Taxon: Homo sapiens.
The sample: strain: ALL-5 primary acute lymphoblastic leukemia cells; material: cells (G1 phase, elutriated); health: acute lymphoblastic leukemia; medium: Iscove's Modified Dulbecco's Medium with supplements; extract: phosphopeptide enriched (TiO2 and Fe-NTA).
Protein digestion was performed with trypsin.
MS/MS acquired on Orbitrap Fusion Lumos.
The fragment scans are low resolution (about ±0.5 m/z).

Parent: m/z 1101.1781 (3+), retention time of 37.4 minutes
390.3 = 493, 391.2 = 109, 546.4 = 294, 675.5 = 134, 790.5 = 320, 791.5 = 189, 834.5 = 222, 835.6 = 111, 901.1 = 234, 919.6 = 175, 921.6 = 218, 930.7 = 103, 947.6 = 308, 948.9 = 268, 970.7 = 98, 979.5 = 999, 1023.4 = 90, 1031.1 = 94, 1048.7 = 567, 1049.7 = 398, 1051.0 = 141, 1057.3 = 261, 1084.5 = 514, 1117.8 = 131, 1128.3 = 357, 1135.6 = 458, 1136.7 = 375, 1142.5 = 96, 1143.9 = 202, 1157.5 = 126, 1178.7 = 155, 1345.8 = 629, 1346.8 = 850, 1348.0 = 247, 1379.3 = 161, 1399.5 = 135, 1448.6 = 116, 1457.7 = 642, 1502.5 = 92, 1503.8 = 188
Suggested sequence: (tmt)-VLDNYLTSPLPEEVDETS(ph)AEDEGVSQR
Estimated probability: 75%
Other contenders: (tmt)-VLDNYLTSPLPEEVDET(ph)SAEDEGVSQR, 20%
The fragments leave the site open.
Source protein: Chloride intracellular channel protein 1 (CLIC1, O00299)
Position in protein: 139-165
Taxon: Homo sapiens
Observed mass: 3300.512 Da
Peak identities (first sequence):
390.3 = 493 <y3>, 391.2 = 109 <y3 isotope>, 546.4 = 294 <y5>, 675.5 = 134 <y6>, 790.5 = 320 <y7>, 791.5 = 189 <y7 isotope>, 834.5 = 222 <b5>, 835.6 = 111 <b5 isotope>, 901.1 = 234 <unknown>, 919.6 = 175 <y8 or a6>, 921.6 = 218 <y16-H2O++>, 930.7 = 103 <y16++ or b6-NH3>, 947.6 = 308 <b6>, 948.9 = 268 <unknown>, 970.7 = 98 <unknown>, 979.5 = 999 <unknown>, 1023.4 = 90 <unknown>, 1031.1 = 94 <unknown>, 1048.7 = 567 <b7>, 1049.7 = 398 <b7 isotope>, 1051.0 = 141 <unknown>, 1057.3 = 261 <unknown>, 1084.5 = 514 <unknown>, 1117.8 = 131 <b8-H2O>, 1128.3 = 357 <unknown>, 1135.6 = 458 <b8>, 1136.7 = 375 <b8 isotope>, 1142.5 = 96 <unknown>, 1143.9 = 202 <unknown>, 1157.5 = 126 <y10>, 1178.7 = 155 <unknown>, 1345.8 = 629 <b10>, 1346.8 = 850 <unknown>, 1348.0 = 247 <unknown>, 1379.3 = 161 <unknown>, 1399.5 = 135 <unknown>, 1448.6 = 116 <unknown>, 1457.7 = 642 <unknown>, 1502.5 = 92 <y13>, 1503.8 = 188 <y14-H3PO4>